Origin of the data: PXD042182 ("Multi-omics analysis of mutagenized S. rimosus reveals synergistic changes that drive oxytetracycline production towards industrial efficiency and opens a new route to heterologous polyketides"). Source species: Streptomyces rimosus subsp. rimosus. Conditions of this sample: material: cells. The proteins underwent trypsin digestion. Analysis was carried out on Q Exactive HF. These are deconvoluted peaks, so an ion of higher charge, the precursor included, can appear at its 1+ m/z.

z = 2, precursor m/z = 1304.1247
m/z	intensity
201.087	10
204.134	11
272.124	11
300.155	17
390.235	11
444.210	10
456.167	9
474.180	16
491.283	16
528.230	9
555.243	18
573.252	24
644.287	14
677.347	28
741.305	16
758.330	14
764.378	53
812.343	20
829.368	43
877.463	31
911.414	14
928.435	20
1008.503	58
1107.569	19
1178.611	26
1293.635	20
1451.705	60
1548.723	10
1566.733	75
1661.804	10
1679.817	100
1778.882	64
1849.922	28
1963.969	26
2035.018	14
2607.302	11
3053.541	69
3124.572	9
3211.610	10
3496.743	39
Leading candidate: AEASDVANAVIDGTDAVMLSGETSVGK, 0.99
Mass error: -1.3 ppm
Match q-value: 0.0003
Protein's organism: Streptomyces rimosus
Labelled peaks:
201.087	10	b2
204.134	11	y2
272.124	11	b3
300.155	17	unassigned
390.235	11	y4
444.210	10	unassigned
456.167	9	unassigned
474.180	16	b5
491.283	16	y5
528.230	9	unassigned
555.243	18	b6-18
573.252	24	b6
644.287	14	b7
677.347	28	y7
741.305	16	b8-17
758.330	14	b8
764.378	53	y8
812.343	20	b9-17
829.368	43	b9
877.463	31	y9
911.414	14	b10-17
928.435	20	b10
1008.503	58	y10
1107.569	19	y11
1178.611	26	y12
1293.635	20	y13
1451.705	60	y15
1548.723	10	y16-18
1566.733	75	y16
1661.804	10	y17-18
1679.817	100	y17
1778.882	64	y18
1849.922	28	y19
1963.969	26	y20
2035.018	14	y21
2607.302	11	unassigned
3053.541	69	unassigned
3124.572	9	unassigned
3211.610	10	unassigned
3496.743	39	unassigned